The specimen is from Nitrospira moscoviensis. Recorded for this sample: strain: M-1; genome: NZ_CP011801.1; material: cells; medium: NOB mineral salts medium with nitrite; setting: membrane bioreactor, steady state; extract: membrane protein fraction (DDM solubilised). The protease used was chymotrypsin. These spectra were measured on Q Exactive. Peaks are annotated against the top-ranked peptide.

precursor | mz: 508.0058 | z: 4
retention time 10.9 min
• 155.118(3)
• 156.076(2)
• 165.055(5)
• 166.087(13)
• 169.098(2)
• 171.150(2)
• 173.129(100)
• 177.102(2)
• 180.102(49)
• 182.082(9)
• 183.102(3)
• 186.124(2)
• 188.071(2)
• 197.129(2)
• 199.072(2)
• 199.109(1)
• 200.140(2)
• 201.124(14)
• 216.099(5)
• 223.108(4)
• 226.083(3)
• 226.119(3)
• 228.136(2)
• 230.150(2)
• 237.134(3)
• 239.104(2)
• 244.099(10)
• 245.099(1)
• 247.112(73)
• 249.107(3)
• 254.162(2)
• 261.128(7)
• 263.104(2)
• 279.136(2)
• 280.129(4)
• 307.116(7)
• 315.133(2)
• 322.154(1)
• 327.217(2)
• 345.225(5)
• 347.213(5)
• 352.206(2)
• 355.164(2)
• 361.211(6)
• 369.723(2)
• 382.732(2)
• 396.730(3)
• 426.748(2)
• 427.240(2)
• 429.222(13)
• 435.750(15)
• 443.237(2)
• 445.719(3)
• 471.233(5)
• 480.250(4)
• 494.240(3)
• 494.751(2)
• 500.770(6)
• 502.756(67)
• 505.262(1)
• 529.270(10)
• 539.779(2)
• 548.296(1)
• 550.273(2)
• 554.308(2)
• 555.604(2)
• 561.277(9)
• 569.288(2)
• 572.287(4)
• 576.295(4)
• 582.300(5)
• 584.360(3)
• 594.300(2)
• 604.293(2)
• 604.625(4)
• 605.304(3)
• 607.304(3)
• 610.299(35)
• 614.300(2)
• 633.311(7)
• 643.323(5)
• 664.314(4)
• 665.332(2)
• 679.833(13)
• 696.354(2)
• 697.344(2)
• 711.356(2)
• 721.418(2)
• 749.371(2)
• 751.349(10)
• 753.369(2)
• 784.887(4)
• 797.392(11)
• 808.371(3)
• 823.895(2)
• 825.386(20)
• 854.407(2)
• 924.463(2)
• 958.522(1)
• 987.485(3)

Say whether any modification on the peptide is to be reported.
No, nothing to report.

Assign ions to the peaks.
166.087 y1 +F; 223.108 y2 +G; 280.129 y3 +G; 550.273 y6 +GGR; 664.314 y8 +GG; 751.349 y9 +S; 502.756 y11^2 +PR; 679.833 y14^2 +PQE; 529.270 y16^3 +AR; 572.287 y17^3 +E; 610.299 y18^3 +N; 643.323 y19^3 +V; 201.124 b2 +TV; 797.392 b16^2; 445.719 y10-NH3^2; 987.485 y11-NH3; 494.240 y11-NH3^2; 749.371 y15-NH3^2; 784.887 y16-NH3^2; 173.129 a2; 226.119 internal PQ; 254.162 internal RP; 315.133 internal NEA; 355.164 internal PQE; 471.233 internal NEAR

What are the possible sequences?
TVNEARPQEPRSGGGGRGGF
Posterior probability: 99%